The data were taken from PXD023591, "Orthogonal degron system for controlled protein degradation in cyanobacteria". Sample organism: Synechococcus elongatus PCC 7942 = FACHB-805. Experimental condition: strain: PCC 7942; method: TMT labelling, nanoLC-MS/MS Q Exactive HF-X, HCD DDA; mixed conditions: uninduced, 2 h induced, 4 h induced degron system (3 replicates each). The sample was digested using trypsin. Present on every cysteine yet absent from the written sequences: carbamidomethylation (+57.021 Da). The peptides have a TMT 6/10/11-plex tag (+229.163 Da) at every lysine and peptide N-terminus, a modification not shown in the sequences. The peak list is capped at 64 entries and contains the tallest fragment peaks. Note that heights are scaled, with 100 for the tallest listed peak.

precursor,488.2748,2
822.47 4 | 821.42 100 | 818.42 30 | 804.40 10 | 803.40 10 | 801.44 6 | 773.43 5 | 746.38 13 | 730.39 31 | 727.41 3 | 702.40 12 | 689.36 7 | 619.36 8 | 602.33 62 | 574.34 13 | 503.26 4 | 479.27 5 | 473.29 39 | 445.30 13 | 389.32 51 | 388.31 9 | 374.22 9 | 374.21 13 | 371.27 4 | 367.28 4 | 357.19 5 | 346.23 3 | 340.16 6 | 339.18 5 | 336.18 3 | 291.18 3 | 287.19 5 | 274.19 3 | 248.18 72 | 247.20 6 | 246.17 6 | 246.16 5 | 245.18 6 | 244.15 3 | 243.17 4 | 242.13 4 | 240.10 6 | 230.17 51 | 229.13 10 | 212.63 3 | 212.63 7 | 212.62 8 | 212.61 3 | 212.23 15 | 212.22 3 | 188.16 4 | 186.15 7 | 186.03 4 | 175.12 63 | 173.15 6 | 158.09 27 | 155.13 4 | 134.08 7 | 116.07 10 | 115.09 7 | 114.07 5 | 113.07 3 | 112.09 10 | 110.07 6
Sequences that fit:
1) GSVEQAR: high
Mods: only the fixed ones; Formula: C37[13C]4H71N12[15N]O14; Calculated monoisotopic mass: 974.5348 Da; Mass error: +0.3 ppm; Share of listed intensity explained: 46%; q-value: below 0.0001; Source protein: Asparaginase (Synpcc7942_0166, Q31RX1); Neutral mass: 974.535 Da; Order taken from the database: none
What each peak is: 112.09 (immonium R-NH3) | 158.09 (y1-NH3) | 175.12 (y1) | 229.13 (y2-NH3) | 230.17 (whole tag) | 246.16 (y2) | 287.19 (b1) | 336.18 (y6-H2O++) | 346.23 (a2) | 357.19 (y3-NH3) | 374.21 (y3) | 374.22 (b2) | 445.30 (a3) | 473.29 (b3) | 479.27 (parent-H2O++) | 503.26 (y4) | 574.34 (a4) | 602.33 (b4) | 689.36 (y6) | 702.40 (a5) | 730.39 (b5) | 773.43 (a6) | 801.44 (b6)